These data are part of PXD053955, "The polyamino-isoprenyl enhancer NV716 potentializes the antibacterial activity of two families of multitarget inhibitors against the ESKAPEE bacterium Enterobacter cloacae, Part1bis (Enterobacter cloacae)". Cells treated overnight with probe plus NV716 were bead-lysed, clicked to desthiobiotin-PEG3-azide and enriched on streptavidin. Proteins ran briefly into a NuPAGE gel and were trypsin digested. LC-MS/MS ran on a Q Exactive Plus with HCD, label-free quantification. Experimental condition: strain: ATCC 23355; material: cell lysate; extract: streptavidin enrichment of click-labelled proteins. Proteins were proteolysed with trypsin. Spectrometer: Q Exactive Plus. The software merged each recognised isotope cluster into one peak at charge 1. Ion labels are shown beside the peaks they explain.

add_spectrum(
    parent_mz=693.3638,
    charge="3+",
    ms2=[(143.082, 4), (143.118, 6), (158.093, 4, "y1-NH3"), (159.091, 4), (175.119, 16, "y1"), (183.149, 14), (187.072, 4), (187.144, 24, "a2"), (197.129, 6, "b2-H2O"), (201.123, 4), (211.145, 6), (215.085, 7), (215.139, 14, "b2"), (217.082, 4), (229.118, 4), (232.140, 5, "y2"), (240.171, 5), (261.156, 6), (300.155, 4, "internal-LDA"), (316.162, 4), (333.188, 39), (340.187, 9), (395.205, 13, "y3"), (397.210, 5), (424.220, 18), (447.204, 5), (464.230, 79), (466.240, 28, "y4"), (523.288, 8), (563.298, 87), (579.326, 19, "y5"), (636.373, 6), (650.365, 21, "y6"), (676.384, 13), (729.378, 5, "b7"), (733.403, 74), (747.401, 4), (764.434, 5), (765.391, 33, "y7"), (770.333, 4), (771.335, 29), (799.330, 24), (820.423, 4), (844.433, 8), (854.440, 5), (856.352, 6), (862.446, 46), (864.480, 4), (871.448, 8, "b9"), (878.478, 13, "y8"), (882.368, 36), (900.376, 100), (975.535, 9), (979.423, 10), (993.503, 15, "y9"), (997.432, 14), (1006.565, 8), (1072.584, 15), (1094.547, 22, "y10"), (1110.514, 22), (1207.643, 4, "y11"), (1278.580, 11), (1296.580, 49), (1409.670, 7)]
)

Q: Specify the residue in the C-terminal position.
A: Arginine (R)

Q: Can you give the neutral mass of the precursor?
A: The value is 2077.070 Da, the product of (m/z − 1.00728) and 3.

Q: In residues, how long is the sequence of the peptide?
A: Length: 20 residues.

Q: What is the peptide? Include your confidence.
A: TILTEGNAALTDLDALAYGR
Conf.: secure

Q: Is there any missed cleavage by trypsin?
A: It has none.